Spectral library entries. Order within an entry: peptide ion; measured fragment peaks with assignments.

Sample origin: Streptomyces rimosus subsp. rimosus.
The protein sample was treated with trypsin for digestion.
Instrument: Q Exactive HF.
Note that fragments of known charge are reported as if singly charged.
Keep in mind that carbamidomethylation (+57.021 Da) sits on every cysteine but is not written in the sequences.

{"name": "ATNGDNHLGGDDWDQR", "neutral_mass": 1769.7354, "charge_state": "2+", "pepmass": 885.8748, "MZ": [175.119,186.122,191.087,251.149,252.110,263.138,269.123,285.166,286.150,287.098,303.178,345.220,365.191,418.205,424.153,459.185,489.233,500.288,538.193,604.284,624.294,644.337,648.271,665.269,666.284,675.251,682.290,692.278,693.263,701.312,710.286,719.312,778.347,795.373,805.359,806.342,823.370,834.335,868.345,876.878,877.368,880.381,891.360,948.380,1052.440,1061.467,1126.500,1167.466,1198.525,1271.644,1277.504,1312.562,1387.661,1427.593,1450.547,1468.577,1484.613,1564.605,1581.621,1598.657,1692.666,1710.683,1754.713,1770.773], "y": [14.3,3.0,4.1,1.8,6.1,2.5,3.4,2.4,5.7,1.9,100.0,2.7,2.6,3.3,2.0,2.4,2.4,2.4,3.9,26.9,2.2,17.6,2.7,4.5,2.8,2.6,14.7,3.7,6.8,4.7,28.3,20.8,5.9,10.9,3.6,4.5,19.8,3.7,6.6,9.7,19.9,5.0,12.1,90.7,5.6,45.0,16.4,8.3,14.6,11.6,4.5,13.9,2.0,2.2,6.2,20.3,10.2,2.6,4.5,11.1,3.7,5.4,14.3,86.2], "annotation": ["y1","","","HL internal","NH internal","","b3-H2O","y2-H2O","y2-NH3","NGD internal","y2","","NHL internal","y3","","b5","","","","y4","","","y11-NH3 2+","","","","a7","b7-H2O","b7-NH3","","b7","y5","","a8","b8-H2O","b8-NH3","b8","y6","","prec-H2O 2+","prec-NH3 2+","","y7","y8","b11","y9","","b12","y10","","","y11","","y12","","b14","y13","","y14-NH3","y14","","","",""]}
P(correct): 99%

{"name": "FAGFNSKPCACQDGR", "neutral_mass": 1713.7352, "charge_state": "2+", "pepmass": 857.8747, "MZ": [120.081,129.103,175.119,191.081,191.118,205.097,216.135,219.113,231.096,232.141,262.120,266.126,271.109,276.135,289.163,312.167,313.151,319.140,330.179,347.169,390.181,393.227,395.208,406.175,480.296,482.194,492.227,517.248,520.229,537.246,569.296,583.295,606.272,659.318,682.357,689.366,697.323,706.297,707.301,720.317,735.357,752.380,784.346,794.500,830.463,840.442,848.892,849.383,866.330,894.453,945.373,946.359,963.377,965.396,985.431,1091.475,1178.506,1194.589,1275.531,1278.666,1292.556,1293.583,1483.645,1496.647], "y": [8.9,11.5,7.4,4.6,3.9,2.3,3.6,5.7,1.3,15.9,2.6,1.2,3.5,10.9,6.1,3.0,4.0,2.1,2.7,2.2,1.2,5.5,5.7,2.6,1.4,2.3,3.6,2.1,1.3,1.4,2.4,4.7,1.9,4.7,1.8,1.5,1.6,1.7,2.4,2.8,1.2,2.3,1.9,4.7,3.9,7.6,2.7,2.2,3.0,1.2,1.3,2.3,100.0,1.2,9.8,6.0,9.6,1.2,2.1,5.3,6.7,1.8,1.3,10.4], "annotation": ["Imm-F","","y1","","a2","GF internal","SK internal","b2","","y2","FN internal","","","b3","","NSK-H2O internal","","GFN internal","NSK internal","y3","AGFN internal","","","GFNS internal","","y8 2+","","","b5-NH3","b5","","","b6-H2O","","","","","y6","","y12 2+","b7-NH3","b7","y14 2+","","","","","","y7","","y8-H2O","y8-NH3","y8","","","y9","y10","","y11-NH3","","y11","","","y13"]}
P(correct): 99%

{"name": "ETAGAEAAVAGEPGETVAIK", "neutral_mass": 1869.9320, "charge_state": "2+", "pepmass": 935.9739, "MZ": [129.103,147.113,175.119,186.124,191.087,201.088,225.099,258.108,260.198,272.125,284.124,329.146,331.234,341.146,367.163,385.173,400.182,402.201,412.181,430.195,471.217,483.220,484.244,499.255,525.260,531.351,537.269,541.226,554.263,555.280,559.238,567.258,572.275,595.256,612.262,630.273,668.367,683.300,684.315,688.309,701.314,723.341,741.339,782.376,800.384,812.374,814.468,872.457,918.506,919.488,925.480,943.518,1000.534,1071.570,1170.641,1183.598,1225.541,1241.677,1312.715,1346.691,1441.763,1497.692,1852.909,1871.988], "y": [7.7,4.7,5.1,3.1,6.4,5.2,5.4,5.2,3.2,3.1,11.5,7.9,6.8,11.1,5.5,5.7,6.8,3.0,15.8,7.4,4.6,4.5,3.9,3.6,5.1,8.2,3.3,13.3,3.8,8.5,6.5,3.0,3.3,4.5,10.7,7.9,6.6,10.7,3.6,3.3,11.1,9.7,6.2,5.1,5.3,5.4,58.7,3.5,3.3,9.0,3.1,6.3,37.3,56.0,29.1,5.6,3.1,24.2,15.6,4.0,9.4,8.0,7.6,100.0], "annotation": ["y1-H2O","y1","","","","AE internal","","GAE internal","y2","AEA internal","b3-H2O","AGAE internal","y3","b4-H2O","","PGET internal","","a5","b5-H2O","b5","","","PGETV internal","","","y5","","b6-H2O","","PGETVA internal","b6","","","","b7-H2O","b7","","b8-H2O","","","b8","","","b9-H2O","b9","","y8","","","","","y9","y10","y11","y12","","","y13","y14","","y15","","",""]}
P(correct): 98%

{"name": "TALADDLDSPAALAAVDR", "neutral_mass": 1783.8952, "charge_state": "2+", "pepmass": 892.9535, "MZ": [129.102,136.077,145.098,147.112,157.134,159.091,173.093,175.120,185.129,191.088,201.124,215.140,226.119,229.118,241.156,242.152,243.134,268.166,286.177,290.147,300.158,302.099,344.146,357.215,361.184,415.183,460.253,472.242,473.287,498.218,530.210,531.292,569.257,587.269,588.284,620.265,644.378,715.414,721.392,764.360,770.458,786.447,832.436,834.363,883.503,970.535,985.543,1034.491,1056.583,1067.548,1085.562,1107.539,1133.542,1169.665,1173.627,1198.647,1232.614,1236.595,1313.676,1329.713,1360.682,1428.701,1499.735,1784.933], "y": [4.5,6.1,16.1,4.1,6.9,6.3,51.0,37.2,12.5,7.2,6.1,10.1,5.9,4.2,8.4,4.9,6.2,6.2,40.5,9.0,10.6,9.4,8.5,5.1,4.1,17.2,16.0,4.5,7.7,4.8,4.8,18.8,10.2,8.0,4.7,10.4,14.3,11.3,14.0,10.7,14.6,6.2,13.8,4.7,92.4,85.7,5.2,10.1,13.2,8.5,90.3,4.8,8.1,4.3,7.5,31.5,7.3,4.5,31.0,4.2,8.3,55.8,41.3,100.0], "annotation": ["","","a2","","AL-CO internal","","b2","y1","AL internal","","DL-CO internal","","","DL internal","","AAV internal","","b3-H2O","b3","y2","LAD internal","ADD internal","DDL internal","b4","","LADD internal","y4","b5","","","","y5","b6-H2O","b6","","","y6","y7","","","","y8","","","y9","y10","","","","y11-H2O","y11","","","","","y12","","","y13","","","y14","y15",""]}
P(correct): 99%